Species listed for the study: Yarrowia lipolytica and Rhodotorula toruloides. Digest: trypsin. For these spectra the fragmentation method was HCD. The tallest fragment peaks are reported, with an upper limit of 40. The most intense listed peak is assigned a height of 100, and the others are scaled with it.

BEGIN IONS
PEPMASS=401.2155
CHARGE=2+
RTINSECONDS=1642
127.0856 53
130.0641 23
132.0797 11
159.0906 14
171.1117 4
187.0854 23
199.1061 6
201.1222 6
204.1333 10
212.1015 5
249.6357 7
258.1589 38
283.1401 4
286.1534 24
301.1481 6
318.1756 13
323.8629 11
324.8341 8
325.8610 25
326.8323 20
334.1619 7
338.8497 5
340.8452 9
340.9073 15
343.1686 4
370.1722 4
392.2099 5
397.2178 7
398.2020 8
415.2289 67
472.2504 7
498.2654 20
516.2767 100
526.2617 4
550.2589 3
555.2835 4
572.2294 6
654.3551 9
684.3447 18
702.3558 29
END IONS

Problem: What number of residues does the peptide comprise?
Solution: A total of 7 residues.

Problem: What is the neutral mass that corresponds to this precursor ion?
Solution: A neutral mass of 800.416 Da follows from (m/z − 1.00728) × 2.

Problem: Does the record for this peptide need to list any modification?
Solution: No, none to report.

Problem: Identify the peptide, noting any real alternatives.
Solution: VWTPNGK
Probability: 99%

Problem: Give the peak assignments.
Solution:
- y5, 516.2767
- y4, 415.2289
- a2, 258.1589
- y6, 702.3558
- b2, 286.1534
- y5-H2O, 498.2654
- y6-H2O, 684.3447
- imm W, 159.0906
- y3, 318.1756
- y2, 204.1333
- y4-NH3, 398.2020
- y4-H2O, 397.2178
- y5-H2O++, 249.6357
- internal TP, 199.1061
- y3-NH3, 301.1481
- internal PN, 212.1015
- precursor-H2O++, 392.2099
- y6-NH3++, 343.1686
- internal TPNG, 370.1722
- internal TP-CO, 171.1117